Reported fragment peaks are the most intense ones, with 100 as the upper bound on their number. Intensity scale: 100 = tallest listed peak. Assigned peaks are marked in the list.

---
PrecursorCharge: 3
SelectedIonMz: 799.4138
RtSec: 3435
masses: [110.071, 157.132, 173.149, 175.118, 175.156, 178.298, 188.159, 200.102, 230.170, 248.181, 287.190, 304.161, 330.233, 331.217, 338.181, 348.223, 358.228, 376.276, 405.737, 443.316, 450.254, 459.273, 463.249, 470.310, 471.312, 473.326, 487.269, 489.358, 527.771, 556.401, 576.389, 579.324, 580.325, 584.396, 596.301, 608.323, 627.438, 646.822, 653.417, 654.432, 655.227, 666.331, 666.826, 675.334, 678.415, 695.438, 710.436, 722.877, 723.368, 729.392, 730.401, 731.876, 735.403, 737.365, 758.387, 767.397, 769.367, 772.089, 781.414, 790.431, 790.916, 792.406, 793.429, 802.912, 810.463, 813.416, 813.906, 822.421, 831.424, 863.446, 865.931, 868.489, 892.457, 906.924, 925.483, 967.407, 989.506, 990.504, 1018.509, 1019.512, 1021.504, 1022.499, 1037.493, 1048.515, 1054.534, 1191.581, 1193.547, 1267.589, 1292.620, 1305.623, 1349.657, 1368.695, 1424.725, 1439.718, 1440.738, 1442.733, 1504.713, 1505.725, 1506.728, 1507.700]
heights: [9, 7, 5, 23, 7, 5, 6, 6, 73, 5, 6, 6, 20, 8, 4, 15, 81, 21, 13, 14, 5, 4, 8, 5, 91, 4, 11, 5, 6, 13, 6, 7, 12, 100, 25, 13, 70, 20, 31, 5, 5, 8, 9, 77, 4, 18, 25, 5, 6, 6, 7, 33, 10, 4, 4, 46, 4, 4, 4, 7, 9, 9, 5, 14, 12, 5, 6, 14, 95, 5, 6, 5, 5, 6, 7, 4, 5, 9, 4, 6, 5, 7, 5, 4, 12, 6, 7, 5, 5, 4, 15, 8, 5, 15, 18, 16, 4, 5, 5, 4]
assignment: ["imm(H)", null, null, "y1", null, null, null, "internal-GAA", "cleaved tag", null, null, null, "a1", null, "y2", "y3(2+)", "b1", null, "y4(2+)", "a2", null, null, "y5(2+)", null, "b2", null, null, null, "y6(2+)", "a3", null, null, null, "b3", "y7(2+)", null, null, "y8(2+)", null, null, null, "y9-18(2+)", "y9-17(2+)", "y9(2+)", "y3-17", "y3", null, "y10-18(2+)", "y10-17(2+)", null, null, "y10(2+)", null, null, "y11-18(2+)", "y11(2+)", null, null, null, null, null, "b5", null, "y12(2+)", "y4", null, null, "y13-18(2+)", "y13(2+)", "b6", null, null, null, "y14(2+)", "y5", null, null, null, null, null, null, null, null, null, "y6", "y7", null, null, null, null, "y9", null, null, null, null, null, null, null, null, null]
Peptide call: (+229.16)-QLLC(+47.98)GAAIGTHEDDK(+229.16)YR (probable)
Modifications: a TMT 6/10/11-plex tag on the N-terminus, trioxidation on C4 and a TMT 6/10/11-plex tag on K15 | Molecular formula: C96[13C]8H168N26[15N]2O34S | Monoisotopic mass: 2395.2208 Da | Mass error: -0.5 ppm | Intensity explained: 64% | Neutral mass: 2395.220 Da

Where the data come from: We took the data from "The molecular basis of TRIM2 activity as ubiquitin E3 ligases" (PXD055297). Organisms in this study: Homo sapiens and Mus musculus. Sample details: method: TMT isobaric labelling, high pH reversed-phase fractionation, nanoLC-MS/MS DDA; fraction: fraction 11. For digestion, trypsin was used. The data were collected using HCD fragmentation.